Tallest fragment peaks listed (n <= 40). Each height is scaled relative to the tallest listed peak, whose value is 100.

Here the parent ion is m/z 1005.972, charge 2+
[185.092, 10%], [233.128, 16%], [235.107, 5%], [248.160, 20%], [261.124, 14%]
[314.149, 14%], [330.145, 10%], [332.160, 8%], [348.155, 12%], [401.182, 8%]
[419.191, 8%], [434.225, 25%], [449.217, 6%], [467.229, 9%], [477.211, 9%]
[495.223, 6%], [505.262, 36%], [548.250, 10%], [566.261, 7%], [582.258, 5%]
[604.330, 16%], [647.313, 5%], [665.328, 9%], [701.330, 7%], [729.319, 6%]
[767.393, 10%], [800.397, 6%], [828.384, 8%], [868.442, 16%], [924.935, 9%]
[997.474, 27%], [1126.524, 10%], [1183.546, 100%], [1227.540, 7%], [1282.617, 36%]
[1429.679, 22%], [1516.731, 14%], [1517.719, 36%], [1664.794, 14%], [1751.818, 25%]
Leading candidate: YPSFSFVGEETYVAGETK
Match probability: 99%
Mods: none
Formula: C93H131N19O31
Theoretical neutral mass: 2009.9258 Da
Explained intensity: 79%
Bond coverage: 14 of 17
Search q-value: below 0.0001
From protein: Inositol-1-monophosphatase (SMACR_00999, A0A8S8ZN28)
Protein positions: 63-80
Organism: Sordaria macrospora
Neutral mass: 2009.929 Da
Order not shown by the fragments: Y1-P2, G15-E16, T17-K18
Fragment assignments: 185.09 -> int PS, 233.13 -> a2, 235.11 -> int SF, 248.16 -> y2, 261.12 -> b2, 314.15 -> int PSF-H2O, 330.15 -> b3-H2O, 332.16 -> int PSF, 348.16 -> b3, 419.19 -> int PSFS, 434.23 -> y4, 467.23 -> a4, 477.21 -> b4-H2O, 495.22 -> b4, 505.26 -> y5, 566.26 -> int PSFSF, 582.26 -> b5, 604.33 -> y6, 665.33 -> int PSFSFV, 701.33 -> a6, 729.32 -> b6, 767.39 -> y7, 800.40 -> a7, 828.38 -> b7, 868.44 -> y8, 997.47 -> y9, 1126.52 -> y10, 1183.55 -> y11, 1282.62 -> y12, 1429.68 -> y13

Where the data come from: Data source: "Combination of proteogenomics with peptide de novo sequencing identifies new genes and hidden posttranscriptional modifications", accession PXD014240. Taxon: Sordaria macrospora. Digestion protease: trypsin.